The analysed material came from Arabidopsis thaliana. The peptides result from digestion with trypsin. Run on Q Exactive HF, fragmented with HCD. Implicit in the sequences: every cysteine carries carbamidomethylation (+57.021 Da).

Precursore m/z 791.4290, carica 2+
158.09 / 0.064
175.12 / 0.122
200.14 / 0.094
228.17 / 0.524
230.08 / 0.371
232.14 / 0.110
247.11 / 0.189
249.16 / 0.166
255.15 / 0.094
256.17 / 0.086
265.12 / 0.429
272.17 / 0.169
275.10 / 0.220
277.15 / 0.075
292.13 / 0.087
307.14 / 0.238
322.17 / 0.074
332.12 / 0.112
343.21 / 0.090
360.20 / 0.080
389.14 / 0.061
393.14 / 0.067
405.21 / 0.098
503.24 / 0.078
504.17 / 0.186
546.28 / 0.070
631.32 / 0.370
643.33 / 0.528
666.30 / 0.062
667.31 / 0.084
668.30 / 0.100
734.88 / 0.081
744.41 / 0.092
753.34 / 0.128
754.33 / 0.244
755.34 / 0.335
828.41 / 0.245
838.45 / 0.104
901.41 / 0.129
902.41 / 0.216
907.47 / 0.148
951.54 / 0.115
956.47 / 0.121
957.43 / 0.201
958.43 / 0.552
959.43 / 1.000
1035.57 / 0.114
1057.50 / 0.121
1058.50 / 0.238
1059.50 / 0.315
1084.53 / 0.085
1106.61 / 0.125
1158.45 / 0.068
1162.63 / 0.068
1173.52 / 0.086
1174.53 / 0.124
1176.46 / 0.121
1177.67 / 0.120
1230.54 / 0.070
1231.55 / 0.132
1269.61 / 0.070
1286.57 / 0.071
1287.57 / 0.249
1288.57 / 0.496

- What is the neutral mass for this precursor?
  Neutral mass: 1580.843 Da; formula: (m/z − 1.00728) × 2.

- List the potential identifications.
  IYQAAKYLPNICK 99%

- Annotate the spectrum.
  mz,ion
249.16,a2
277.15,b2
307.14,y2
405.21,b3
631.32,y5
734.88,y12 2+
744.41,y6
838.45,b7
907.47,y7
951.54,b8
1035.57,y8
1106.61,y9
1162.63,b10

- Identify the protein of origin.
  2S seed storage protein 4 (AT2S4, P15460), residues 136 to 148 (not unique: other genes encoding it, 1).

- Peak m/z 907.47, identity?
  m/z 907.47 is due to y7, that is, the last 7 residues (YLPNICK), charge 1+.

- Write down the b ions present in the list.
  b2, b3, b7, b8 and b10.

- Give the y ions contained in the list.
  y2, y5, y6, y7, y8, y9 and y12.